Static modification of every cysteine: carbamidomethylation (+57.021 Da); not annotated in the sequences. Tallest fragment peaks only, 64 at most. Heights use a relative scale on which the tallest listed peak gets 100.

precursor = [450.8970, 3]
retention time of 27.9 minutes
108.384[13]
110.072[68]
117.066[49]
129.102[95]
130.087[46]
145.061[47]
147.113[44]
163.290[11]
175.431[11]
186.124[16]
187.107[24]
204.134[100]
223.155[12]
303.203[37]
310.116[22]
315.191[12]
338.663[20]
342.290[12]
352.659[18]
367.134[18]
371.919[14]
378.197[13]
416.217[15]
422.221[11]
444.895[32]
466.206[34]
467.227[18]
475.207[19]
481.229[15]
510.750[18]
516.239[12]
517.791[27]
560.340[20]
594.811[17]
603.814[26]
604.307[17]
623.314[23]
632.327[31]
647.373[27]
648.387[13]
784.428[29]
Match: SGGDHIHSGTVVGK
Estimated confidence: 0.99
Close rivals: none found
Mods: none; Precursor error: +0.3 ppm; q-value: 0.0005; Taxon: Physcomitrium patens
Fragment ions: 204.134 (y2), 129.102 (y1-H2O), 110.072 (Imm-H), 117.066 (a2), 145.061 (b2), 130.087 (y1-NH3), 147.113 (y1), 303.203 (y3), 466.206 (b10-H2O 2+), 444.895 (parent-H2O 3+), 632.327 (y13 2+), 784.428 (y8), 647.373 (y7), 517.791 (y10 2+), 603.814 (y12 2+), 187.107 (y2-NH3), 623.314 (y13-H2O 2+), 310.116 (internal GDH), 560.340 (y6), 475.207 (b10 2+), 367.134 (internal GGDH), 352.659 (b7 2+), 594.811 (y12-H2O 2+), 186.124 (y2-H2O)

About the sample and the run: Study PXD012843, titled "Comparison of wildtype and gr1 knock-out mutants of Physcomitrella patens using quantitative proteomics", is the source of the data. The biological material was derived from Physcomitrium patens. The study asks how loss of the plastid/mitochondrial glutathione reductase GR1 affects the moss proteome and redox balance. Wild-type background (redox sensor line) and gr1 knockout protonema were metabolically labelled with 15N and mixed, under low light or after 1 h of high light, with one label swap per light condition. Recorded for this sample: material: protonema; treatment: high light; time: 1 h; mixed genotypes: wild type background (plastid roGFP2 sensor line) and gr1 knockout. The digestion used trypsin. The measurements used Q Exactive as the mass spectrometer and HCD for fragmentation.